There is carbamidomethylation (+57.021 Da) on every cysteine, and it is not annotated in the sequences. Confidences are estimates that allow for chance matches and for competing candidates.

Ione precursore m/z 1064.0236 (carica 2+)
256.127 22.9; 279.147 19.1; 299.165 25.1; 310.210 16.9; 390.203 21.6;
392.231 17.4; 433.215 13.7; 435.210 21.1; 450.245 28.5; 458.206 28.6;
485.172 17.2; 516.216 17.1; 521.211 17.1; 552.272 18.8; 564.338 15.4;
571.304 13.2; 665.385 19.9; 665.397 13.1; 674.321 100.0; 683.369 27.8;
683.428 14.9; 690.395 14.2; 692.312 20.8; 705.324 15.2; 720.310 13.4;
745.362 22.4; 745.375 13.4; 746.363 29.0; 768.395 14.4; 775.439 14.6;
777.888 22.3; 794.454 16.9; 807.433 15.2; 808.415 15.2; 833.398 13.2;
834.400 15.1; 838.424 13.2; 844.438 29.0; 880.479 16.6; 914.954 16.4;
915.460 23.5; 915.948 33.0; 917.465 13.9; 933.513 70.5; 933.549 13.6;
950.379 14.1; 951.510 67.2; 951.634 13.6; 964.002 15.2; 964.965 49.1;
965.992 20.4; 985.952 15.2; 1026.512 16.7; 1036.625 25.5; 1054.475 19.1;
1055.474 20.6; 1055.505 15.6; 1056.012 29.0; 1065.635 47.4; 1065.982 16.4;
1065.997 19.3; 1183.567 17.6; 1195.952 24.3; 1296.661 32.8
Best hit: AQVCGGFILHEAVAPECLR 90%
Modified residues: only the fixed ones | Theoretical neutral mass: 2126.0401 Da | Share of listed intensity explained: 22% | Source protein: Alanine--tRNA ligase, mitochondrial (AARS2, Q5JTZ9) | Residues: 593-611 | Taxon: Homo sapiens | Residues whose order the peaks leave open: A1-V3, C4-G5, G6-F7, L9-E11, P15-R19
Labelled peaks:
256.127 22.9 none; 279.147 19.1 none; 299.165 25.1 none; 310.210 16.9 none; 390.203 21.6 none;
392.231 17.4 none; 433.215 13.7 none; 435.210 21.1 none; 450.245 28.5 none; 458.206 28.6 none;
485.172 17.2 none; 516.216 17.1 b5; 521.211 17.1 none; 552.272 18.8 none; 564.338 15.4 none;
571.304 13.2 none; 665.385 19.9 none; 665.397 13.1 none; 674.321 100.0 y5; 683.369 27.8 none;
683.428 14.9 none; 690.395 14.2 none; 692.312 20.8 a7; 705.324 15.2 none; 720.310 13.4 b7;
745.362 22.4 y6; 745.375 13.4 none; 746.363 29.0 none; 768.395 14.4 none; 775.439 14.6 none;
777.888 22.3 none; 794.454 16.9 none; 807.433 15.2 none; 808.415 15.2 none; 833.398 13.2 b8;
834.400 15.1 none; 838.424 13.2 none; 844.438 29.0 y7; 880.479 16.6 none; 914.954 16.4 y16^2;
915.460 23.5 y8; 915.948 33.0 none; 917.465 13.9 none; 933.513 70.5 none; 933.549 13.6 none;
950.379 14.1 none; 951.510 67.2 none; 951.634 13.6 none; 964.002 15.2 none; 964.965 49.1 none;
965.992 20.4 none; 985.952 15.2 none; 1026.512 16.7 y9-H2O; 1036.625 25.5 none; 1054.475 19.1 none;
1055.474 20.6 none; 1055.505 15.6 precursor-NH3^2; 1056.012 29.0 precursor-NH3^2 iso1; 1065.635 47.4 none; 1065.982 16.4 none;
1065.997 19.3 none; 1183.567 17.6 none; 1195.952 24.3 none; 1296.661 32.8 none

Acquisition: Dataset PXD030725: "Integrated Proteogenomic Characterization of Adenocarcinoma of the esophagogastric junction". The sample derives from Homo sapiens. Recorded for this sample: material: esophagogastric junction tissue. For digestion, trypsin was used. The mass spectrometer was autoflex.